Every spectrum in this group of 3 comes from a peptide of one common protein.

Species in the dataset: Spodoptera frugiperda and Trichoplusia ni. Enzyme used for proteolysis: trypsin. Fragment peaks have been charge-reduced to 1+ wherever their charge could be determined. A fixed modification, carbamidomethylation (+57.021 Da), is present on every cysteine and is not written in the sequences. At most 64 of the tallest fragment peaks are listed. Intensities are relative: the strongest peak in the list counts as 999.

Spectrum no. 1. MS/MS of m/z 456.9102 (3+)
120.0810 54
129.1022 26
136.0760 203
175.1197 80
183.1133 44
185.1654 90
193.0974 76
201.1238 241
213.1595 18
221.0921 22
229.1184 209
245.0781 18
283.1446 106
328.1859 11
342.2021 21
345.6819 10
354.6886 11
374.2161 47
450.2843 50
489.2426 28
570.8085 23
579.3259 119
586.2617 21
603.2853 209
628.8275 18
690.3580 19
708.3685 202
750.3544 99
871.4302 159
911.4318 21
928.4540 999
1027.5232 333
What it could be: {"IDLVGYEEFKR": "very strong, 99%"}
Peak assignments: 928.4540 (y7) | 1027.5232 (y8) | 201.1238 (a2) | 229.1184 (b2) | 136.0760 (Y immonium) | 708.3685 (y5) | 871.4302 (y6) | 579.3259 (y4) | 185.1654 (internal-LV-CO) | 175.1197 (y1) | 193.0974 (internal-GY-CO) | 120.0810 (F immonium) | 450.2843 (y3) | 570.8085 (y9^2+) | 221.0921 (internal-GY) | 342.2021 (b3) | 911.4318 (y7-NH3) | 690.3580 (y5-H2O) | 213.1595 (internal-LV) | 354.6886 (y5^2+) | 328.1859 (internal-DLV) | 345.6819 (y5-H2O^2+)

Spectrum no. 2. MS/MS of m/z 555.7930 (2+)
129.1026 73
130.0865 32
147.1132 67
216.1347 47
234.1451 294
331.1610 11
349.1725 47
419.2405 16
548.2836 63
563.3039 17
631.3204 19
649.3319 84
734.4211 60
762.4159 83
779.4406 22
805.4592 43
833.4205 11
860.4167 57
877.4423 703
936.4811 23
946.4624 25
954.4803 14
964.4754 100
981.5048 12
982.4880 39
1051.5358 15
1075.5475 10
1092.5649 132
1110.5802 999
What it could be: {"RYVETLDSK": "very strong, 99%"}
Peak assignments: 1110.5802 (parent) | 877.4423 (b7) | 234.1451 (y2) | 964.4754 (b8) | 649.3319 (b5) | 762.4159 (b6) | 129.1026 (y1-H2O) | 147.1132 (y1) | 548.2836 (b4) | 734.4211 (a6) | 860.4167 (b7-NH3) | 216.1347 (y2-H2O) | 349.1725 (y3) | 130.0865 (y1-NH3) | 946.4624 (b8-H2O) | 936.4811 (a8) | 631.3204 (b5-H2O) | 563.3039 (y5) | 419.2405 (b3) | 954.4803 (y8) | 331.1610 (y3-H2O)

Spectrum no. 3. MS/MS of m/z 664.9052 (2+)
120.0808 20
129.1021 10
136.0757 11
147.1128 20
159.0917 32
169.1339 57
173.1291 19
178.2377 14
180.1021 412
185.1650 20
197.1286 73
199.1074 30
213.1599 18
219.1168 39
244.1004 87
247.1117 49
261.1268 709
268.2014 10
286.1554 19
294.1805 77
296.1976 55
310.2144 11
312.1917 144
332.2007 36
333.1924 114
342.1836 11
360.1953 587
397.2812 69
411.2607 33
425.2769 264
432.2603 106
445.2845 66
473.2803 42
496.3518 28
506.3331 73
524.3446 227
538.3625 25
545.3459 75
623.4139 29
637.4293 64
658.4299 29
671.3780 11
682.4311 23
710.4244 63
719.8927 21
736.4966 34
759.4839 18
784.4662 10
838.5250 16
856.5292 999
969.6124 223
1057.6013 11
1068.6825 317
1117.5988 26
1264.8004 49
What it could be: {"LM(ox)VIPTIIVWK": "very strong, 99%"}
Peak assignments: 856.5292 (y7) | 261.1268 (b2) | 360.1953 (b3) | 1068.6825 (y9) | 425.2769 (internal-IPTI) | 524.3446 (internal-PTIIV) | 969.6124 (y8) | 312.1917 (internal-IPT) | 333.1924 (y2) | 432.2603 (y3) | 294.1805 (internal-IPT-H2O) | 545.3459 (y4) | 506.3331 (b5-CH4SO) | 197.1286 (b2-CH4SO) | 445.2845 (a4) | 710.4244 (internal-PTIIVW) | 296.1976 (b3-CH4SO) | 247.1117 (internal-M(ox)V) | 473.2803 (b4) | 219.1168 (internal-M(ox)V-CO) | 332.2007 (a3) | 411.2607 (internal-VIPT) | 159.0917 (W immonium) | 199.1074 (internal-PT) | 658.4299 (y5) | 147.1128 (y1) | 185.1650 (internal-VI-CO) | 286.1554 (internal-VW) | 213.1599 (internal-VI) | 759.4839 (y6) | 838.5250 (y7-H2O) | 671.3780 (b6) | 342.1836 (b3-H2O) | 310.2144 (internal-VIP) | 784.4662 (b7) | 129.1021 (y1-H2O)

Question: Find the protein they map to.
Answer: Thioredoxin domain-containing protein 17 (LOC113508756, A0A7E5X5B1, Trichoplusia ni).

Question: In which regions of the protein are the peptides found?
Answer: IDLVGYEEFKR (5-15), RYVETLDSK (15-23), LMVIPTIIVWK (92-102).

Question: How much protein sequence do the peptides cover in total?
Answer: 24%, that is 30 of 126 residues.